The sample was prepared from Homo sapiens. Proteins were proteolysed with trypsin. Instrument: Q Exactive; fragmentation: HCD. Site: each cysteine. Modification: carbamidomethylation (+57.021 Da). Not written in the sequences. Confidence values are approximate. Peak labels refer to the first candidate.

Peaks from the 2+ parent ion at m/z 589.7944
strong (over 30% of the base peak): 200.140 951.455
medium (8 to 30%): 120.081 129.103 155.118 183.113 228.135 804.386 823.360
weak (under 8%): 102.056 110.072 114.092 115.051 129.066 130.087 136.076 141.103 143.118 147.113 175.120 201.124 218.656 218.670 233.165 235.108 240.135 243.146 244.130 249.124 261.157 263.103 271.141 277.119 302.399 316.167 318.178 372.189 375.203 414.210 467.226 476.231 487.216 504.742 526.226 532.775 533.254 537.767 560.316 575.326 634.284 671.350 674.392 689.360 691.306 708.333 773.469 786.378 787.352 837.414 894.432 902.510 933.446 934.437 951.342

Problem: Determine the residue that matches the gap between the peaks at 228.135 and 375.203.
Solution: The spacing comes out at 147.068. That corresponds to phenylalanine (F), residue mass 147.068.

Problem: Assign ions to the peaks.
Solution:
y1 +K: 147.11
y2 +N: 261.16
y3 +G: 318.18
y4 +K[GG]: 560.32
y5 +E: 689.36
y6 +D: 804.39
y7 +F: 951.46
y7 2+: 476.23
y8 2+ +I: 532.78
b2 +NI: 228.14
b3 +F: 375.20
y1-H2O: 129.10
y1-NH3: 130.09
y2-H2O: 243.15
y2-NH3: 244.13
y5-H2O: 671.35
y6-H2O: 786.38
y7-H2O: 933.45
y7-NH3: 934.44
y7-H2O 2+: 467.23
a2: 200.14
int(FD-CO): 235.11
int(FD): 263.10
int(EK[GG]): 372.19
int(K[GG]GN): 414.21
int(DEK[GG]): 487.22
int(FDEK[GG]): 634.28
Imm-E: 102.06
Imm-F: 120.08

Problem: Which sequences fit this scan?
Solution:
#1 NIFDEK[GG]GNK (confidence 99%)

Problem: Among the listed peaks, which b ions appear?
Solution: b2 and b3.

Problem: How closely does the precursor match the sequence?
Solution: By calculation the m/z is 589.7937, which means an error of +1.3 ppm.

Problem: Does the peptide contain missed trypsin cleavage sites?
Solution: Count: 0.